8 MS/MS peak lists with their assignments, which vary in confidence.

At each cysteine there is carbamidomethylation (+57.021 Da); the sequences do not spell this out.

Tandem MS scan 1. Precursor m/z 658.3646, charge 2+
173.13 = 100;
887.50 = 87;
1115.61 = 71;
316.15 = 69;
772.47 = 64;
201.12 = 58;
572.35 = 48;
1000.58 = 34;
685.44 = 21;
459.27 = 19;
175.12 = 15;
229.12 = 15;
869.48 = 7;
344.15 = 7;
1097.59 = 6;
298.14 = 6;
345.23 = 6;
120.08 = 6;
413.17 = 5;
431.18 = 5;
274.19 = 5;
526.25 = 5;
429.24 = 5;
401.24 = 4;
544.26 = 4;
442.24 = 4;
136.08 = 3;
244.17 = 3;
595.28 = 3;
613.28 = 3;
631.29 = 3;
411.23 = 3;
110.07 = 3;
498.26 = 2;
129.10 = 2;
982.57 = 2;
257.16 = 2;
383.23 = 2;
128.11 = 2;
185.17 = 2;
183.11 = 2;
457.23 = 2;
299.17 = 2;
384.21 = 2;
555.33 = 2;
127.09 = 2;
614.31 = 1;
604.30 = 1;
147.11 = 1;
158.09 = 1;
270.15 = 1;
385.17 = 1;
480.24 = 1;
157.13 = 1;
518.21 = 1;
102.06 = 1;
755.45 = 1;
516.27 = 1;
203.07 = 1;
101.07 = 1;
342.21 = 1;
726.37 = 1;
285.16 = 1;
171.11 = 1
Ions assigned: nothing assigned
Best hit: no peptide assigned
Measured neutral mass: 1314.715 Da

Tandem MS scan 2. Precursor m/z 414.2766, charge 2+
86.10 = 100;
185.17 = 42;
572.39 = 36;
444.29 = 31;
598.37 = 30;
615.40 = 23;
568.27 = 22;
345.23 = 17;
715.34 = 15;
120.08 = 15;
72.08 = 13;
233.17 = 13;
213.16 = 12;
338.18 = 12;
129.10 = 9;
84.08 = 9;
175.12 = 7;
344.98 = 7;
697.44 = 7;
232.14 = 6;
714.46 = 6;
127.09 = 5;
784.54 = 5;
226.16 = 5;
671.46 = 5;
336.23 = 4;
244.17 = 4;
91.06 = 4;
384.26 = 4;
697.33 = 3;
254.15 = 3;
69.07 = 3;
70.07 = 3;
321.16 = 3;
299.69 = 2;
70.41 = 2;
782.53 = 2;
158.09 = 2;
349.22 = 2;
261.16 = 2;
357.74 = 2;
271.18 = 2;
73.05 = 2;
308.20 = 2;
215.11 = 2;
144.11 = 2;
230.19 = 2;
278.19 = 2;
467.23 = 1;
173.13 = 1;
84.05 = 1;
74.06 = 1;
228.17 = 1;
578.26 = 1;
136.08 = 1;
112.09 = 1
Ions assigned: 175.12 [y1] | 232.14 [y2] | 345.23 [y3] | 444.29 [y4] | 615.40 [y5] | 308.20 [y5++] | 714.46 [y6] | 357.74 [y6++] | 213.16 [b2] | 384.26 [b3] | 158.09 [y1-NH3] | 215.11 [y2-NH3] | 598.37 [y5-NH3] | 299.69 [y5-NH3++] | 697.44 [y6-NH3] | 349.22 [y6-NH3++] | 233.17 [b4-H2O++] | 185.17 [a2] | 271.18 [internal-VK[+43.0058]] | 72.08 [immonium V] | 86.10 [immonium L/I] | 112.09 [immonium R-NH3]
Best hit: IVK[+43.0058]VIGR
Confidence in the match: 0.90
Formula: C37H70N12O9; Calculated mass: 826.5389 Da; Mass error: -0.3 ppm; Measured neutral mass: 826.539 Da; Residues whose order the peaks leave open: none

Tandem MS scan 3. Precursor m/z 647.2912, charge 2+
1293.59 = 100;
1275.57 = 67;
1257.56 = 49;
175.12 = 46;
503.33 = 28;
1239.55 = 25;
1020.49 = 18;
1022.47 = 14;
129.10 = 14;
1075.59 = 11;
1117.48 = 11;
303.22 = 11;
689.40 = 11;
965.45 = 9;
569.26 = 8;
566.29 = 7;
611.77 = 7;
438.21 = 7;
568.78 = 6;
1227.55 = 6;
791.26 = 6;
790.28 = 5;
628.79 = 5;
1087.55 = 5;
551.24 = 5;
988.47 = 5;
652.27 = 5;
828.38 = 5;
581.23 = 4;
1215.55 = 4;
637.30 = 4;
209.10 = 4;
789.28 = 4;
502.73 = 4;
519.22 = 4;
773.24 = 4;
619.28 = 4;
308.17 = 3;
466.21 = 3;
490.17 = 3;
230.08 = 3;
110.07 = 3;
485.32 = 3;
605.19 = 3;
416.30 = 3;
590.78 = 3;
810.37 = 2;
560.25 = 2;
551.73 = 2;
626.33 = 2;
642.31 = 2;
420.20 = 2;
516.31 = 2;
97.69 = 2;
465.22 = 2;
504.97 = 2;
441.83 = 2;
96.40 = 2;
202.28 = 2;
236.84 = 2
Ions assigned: 175.12 [y1] | 303.22 [y2] | 416.30 [y3] | 503.33 [y4] | 642.31 [y5] | 828.38 [y7] | 965.45 [y8] | 1022.47 [y9] | 466.21 [b5] | 581.23 [b6] | 652.27 [b7] | 791.26 [b8] | 485.32 [y4-H2O] | 810.37 [y7-H2O] | 502.73 [y9-H2O++] | 560.25 [y10-H2O++] | 773.24 [b8-H2O] | 551.24 [b11-H2O++] | 551.73 [b11-NH3++] | 129.10 [a2] | 438.21 [a5] | 110.07 [immonium H]
Best hit: GVDGHDADSIKR, carrying an aluminium ion in place of three protons (+23.958 Da) at an undetermined site
Confidence in the match: 0.90
Measured neutral mass: 1292.568 Da

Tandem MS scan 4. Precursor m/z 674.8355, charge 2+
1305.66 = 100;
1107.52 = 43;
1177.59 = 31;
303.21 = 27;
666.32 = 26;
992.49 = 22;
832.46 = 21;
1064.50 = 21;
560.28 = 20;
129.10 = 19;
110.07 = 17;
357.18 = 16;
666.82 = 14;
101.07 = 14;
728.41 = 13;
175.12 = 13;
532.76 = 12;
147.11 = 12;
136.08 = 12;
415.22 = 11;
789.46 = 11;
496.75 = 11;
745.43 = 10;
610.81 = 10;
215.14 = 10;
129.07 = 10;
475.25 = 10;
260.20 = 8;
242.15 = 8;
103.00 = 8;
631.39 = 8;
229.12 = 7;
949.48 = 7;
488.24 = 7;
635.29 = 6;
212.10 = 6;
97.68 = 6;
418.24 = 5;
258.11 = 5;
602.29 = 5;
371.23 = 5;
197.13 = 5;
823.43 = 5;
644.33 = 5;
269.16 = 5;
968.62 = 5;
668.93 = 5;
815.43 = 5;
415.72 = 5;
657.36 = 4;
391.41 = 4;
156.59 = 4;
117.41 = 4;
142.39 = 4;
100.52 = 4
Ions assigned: 147.11 [y1] | 303.21 [y2] | 418.24 [y3] | 745.43 [y6] | 832.46 [y7] | 992.49 [y8] | 496.75 [y8++] | 1107.52 [y9] | 610.81 [y10++] | 129.07 [b2] | 242.15 [b3] | 357.18 [b4] | 129.10 [y1-H2O] | 728.41 [y6-NH3] | 815.43 [y7-NH3] | 488.24 [y8-NH3++] | 602.29 [y10-NH3++] | 101.07 [a2] | 666.32 [precursor-NH3++]
Best hit: GALDCSGVK[+43.0058]DRK
Confidence in the match: 0.90
Formula: C53H93N19O20S; Calculated mass: 1347.6565 Da; Mass error: -0.0 ppm; Measured neutral mass: 1347.656 Da; Residues whose order the peaks leave open: G1-A2, G7-K9

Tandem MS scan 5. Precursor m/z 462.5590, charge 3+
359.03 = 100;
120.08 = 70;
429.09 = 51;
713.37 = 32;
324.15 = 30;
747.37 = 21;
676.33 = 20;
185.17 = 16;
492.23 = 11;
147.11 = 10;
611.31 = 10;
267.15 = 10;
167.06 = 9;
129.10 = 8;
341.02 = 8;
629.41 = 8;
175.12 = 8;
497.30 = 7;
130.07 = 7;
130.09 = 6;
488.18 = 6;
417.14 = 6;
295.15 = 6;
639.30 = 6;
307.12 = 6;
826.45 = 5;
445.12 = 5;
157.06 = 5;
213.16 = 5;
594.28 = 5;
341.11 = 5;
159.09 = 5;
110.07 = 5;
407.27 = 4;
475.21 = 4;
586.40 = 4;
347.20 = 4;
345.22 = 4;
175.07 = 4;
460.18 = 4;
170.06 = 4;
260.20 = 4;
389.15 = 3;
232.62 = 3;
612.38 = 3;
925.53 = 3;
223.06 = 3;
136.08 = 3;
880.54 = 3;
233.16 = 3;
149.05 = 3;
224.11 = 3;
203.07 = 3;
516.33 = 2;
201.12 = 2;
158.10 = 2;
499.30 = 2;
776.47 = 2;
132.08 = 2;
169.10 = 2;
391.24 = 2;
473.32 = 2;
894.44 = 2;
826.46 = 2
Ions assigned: 147.11 [y1] | 260.20 [y2] | 407.27 [y3] | 676.33 [y6] | 747.37 [y7] | 894.44 [y8] | 324.15 [b2] | 492.23 [b4] | 639.30 [b5] | 129.10 [y1-H2O] | 130.09 [y1-NH3] | 611.31 [a5] | 341.11 [internal-AD[-18.0106]GD] | 417.14 [internal-D[-18.0106]GDF] | 110.07 [immonium H] | 120.08 [immonium F] | 159.09 [immonium W]
Best hit: WHPAFAD[-18.0106]GDFIK
Confidence in the match: 0.45
Next best: WHPAFADGD[-18.0106]FIK 0.45
The doubt is over which residue is modified.
Measured neutral mass: 1384.655 Da

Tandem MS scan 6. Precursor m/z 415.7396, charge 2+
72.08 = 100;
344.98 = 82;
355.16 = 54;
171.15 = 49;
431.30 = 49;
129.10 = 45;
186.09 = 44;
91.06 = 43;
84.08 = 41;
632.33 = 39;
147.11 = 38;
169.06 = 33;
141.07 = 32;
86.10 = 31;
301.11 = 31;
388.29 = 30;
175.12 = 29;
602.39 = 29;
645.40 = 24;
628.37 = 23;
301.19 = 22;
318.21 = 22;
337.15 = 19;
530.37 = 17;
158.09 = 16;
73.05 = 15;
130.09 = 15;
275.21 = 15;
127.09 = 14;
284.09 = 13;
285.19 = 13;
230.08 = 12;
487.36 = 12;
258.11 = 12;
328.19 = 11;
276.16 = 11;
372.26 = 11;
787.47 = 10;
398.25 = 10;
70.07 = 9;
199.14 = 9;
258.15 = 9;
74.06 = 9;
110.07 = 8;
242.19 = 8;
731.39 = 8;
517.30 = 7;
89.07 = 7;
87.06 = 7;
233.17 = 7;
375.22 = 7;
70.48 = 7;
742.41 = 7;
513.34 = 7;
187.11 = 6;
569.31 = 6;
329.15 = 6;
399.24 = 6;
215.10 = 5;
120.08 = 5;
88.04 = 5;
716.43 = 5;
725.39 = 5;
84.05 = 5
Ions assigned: 147.11 [y1] | 318.21 [y2] | 431.30 [y3] | 530.37 [y4] | 645.40 [y5] | 186.09 [b2] | 301.11 [b3] | 129.10 [y1-H2O] | 130.09 [y1-NH3] | 301.19 [y2-NH3] | 513.34 [y4-NH3] | 628.37 [y5-NH3] | 742.41 [y6-NH3] | 169.06 [b2-NH3] | 284.09 [b3-NH3] | 158.09 [a2] | 328.19 [internal-DVL] | 329.15 [internal-NDV] | 72.08 [immonium V] | 84.08 [immonium K-NH3] | 86.10 [immonium L/I] | 87.06 [immonium N] | 88.04 [immonium D]
Best hit: ANDVLK[+43.0058]K
Confidence in the match: 0.90
Formula: C35H63N11O12; Calculated mass: 829.4658 Da; Mass error: -1.3 ppm; Measured neutral mass: 829.465 Da; Residues whose order the peaks leave open: A1-N2

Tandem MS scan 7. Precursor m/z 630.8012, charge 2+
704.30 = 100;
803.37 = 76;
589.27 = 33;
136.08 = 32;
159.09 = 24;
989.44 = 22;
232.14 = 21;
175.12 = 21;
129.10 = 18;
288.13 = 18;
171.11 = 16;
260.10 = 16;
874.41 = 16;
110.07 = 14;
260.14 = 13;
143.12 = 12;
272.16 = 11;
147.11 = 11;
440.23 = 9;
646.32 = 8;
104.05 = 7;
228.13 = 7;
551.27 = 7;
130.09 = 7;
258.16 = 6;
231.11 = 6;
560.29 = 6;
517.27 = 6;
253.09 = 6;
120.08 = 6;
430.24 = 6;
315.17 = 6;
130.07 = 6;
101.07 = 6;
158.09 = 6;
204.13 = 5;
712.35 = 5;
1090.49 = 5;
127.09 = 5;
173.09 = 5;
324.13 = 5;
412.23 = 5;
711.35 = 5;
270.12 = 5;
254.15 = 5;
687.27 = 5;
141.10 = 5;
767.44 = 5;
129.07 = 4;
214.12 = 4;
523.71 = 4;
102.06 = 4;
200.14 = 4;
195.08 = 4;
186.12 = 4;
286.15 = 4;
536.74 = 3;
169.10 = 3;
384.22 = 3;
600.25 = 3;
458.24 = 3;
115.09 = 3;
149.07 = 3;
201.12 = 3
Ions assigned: 175.12 [y1] | 232.14 [y2] | 589.27 [y6] | 704.30 [y7] | 803.37 [y8] | 989.44 [y9] | 1090.49 [y10] | 171.11 [b2] | 272.16 [b3] | 458.24 [b4] | 158.09 [y1-NH3] | 687.27 [y7-NH3] | 536.74 [y10-H2O++] | 254.15 [b3-H2O] | 440.23 [b4-H2O] | 711.35 [b7-H2O] | 143.12 [a2] | 430.24 [a4] | 173.09 [internal-AT] | 258.16 [internal-WV-CO] | 260.14 [internal-TW-CO] | 270.12 [internal-TW-H2O] | 286.15 [internal-WV] | 288.13 [internal-TW] | 159.09 [immonium W]
Best hit: VATWVN[+0.9840]GNADGR
Confidence in the match: 0.98
Formula: C53H81N17O19; Calculated mass: 1259.5895 Da; Mass error: -1.3 ppm; Measured neutral mass: 1259.588 Da; Residues whose order the peaks leave open: V1-A2, G7-D10

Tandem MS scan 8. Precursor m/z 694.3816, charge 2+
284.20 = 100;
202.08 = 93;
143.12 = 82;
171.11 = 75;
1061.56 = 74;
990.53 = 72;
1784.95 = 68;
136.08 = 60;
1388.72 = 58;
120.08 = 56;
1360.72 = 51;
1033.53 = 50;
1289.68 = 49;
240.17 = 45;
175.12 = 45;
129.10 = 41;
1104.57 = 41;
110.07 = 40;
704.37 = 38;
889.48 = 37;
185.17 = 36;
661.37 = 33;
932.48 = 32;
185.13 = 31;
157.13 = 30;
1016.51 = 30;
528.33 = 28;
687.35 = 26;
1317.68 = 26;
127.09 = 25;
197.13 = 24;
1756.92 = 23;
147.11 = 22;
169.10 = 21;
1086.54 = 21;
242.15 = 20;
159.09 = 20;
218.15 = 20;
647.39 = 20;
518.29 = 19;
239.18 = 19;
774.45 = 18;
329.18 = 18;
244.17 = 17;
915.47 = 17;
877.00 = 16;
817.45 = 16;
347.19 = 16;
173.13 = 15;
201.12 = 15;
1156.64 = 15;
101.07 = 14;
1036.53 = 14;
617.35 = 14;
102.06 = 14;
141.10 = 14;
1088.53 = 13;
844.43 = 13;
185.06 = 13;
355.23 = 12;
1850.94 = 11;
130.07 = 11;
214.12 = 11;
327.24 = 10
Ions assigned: 147.11 [y1] | 218.15 [y2] | 347.19 [y3] | 518.29 [y4] | 704.37 [y5] | 817.45 [y6] | 1033.53 [y8] | 1104.57 [y9] | 171.11 [b2] | 284.20 [b3] | 355.23 [b4] | 129.10 [y1-H2O] | 201.12 [y2-NH3] | 329.18 [y3-H2O] | 687.35 [y5-NH3] | 915.47 [y7-NH3] | 1016.51 [y8-NH3] | 143.12 [a2] | 327.24 [a4] | 102.06 [immonium E] | 159.09 [immonium W]
Best hit: GLLATDIWK[+43.0058]EAK
Confidence in the match: 0.90
Formula: C63H102N16O19; Calculated mass: 1386.7507 Da; Mass error: -1.5 ppm; Measured neutral mass: 1386.749 Da; Residues whose order the peaks leave open: G1-L2, T5-D6

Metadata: Taxon: Enterobacter cloacae. Enzyme: trypsin. Instrument: Q Exactive Plus. Processing: isotope clusters collapsed and converted to charge 1; other peaks left as measured.